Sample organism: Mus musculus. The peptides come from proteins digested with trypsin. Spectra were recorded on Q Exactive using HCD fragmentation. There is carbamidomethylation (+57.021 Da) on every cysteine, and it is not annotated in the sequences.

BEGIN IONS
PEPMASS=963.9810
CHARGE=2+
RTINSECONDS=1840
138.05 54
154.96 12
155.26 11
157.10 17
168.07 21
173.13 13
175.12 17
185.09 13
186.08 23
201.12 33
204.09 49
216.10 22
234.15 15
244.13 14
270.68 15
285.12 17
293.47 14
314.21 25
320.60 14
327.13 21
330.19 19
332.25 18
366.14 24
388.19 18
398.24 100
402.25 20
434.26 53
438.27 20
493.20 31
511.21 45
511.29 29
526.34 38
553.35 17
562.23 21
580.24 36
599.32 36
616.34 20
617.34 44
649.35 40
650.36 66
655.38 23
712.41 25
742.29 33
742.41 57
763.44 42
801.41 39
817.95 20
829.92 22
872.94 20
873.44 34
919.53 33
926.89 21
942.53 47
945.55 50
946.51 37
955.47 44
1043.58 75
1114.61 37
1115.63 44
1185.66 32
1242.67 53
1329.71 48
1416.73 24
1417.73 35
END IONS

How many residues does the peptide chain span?
Length: 21 residues.

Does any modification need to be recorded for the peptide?
Yes. What should be reported: cyclisation to pyroglutamate on the N-terminus.

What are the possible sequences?
  [Gln->pyro-Glu]-QASGPSSSGAATTVSEKPGPK [0.99]

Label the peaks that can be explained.
216.10: int(ASG); 244.13: int(AAT); 327.13: b4; 398.24: y4; 493.20: b6-H2O; 511.21: b6; 526.34: y5; 580.24: b7-H2O; 655.38: y6; 742.29: b9; 742.41: y7; 872.94: y19++; 873.44: y19++ isotope; 942.53: y9; 955.47: precursor-NH3++; 1043.58: y10; 1114.61: y11; 1185.66: y12; 1242.67: y13; 1329.71: y14; 1416.73: y15; 1417.73: y15 isotope

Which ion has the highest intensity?
mz=398.24; ion=y4; description=the last 4 residues (PGPK), charge 1+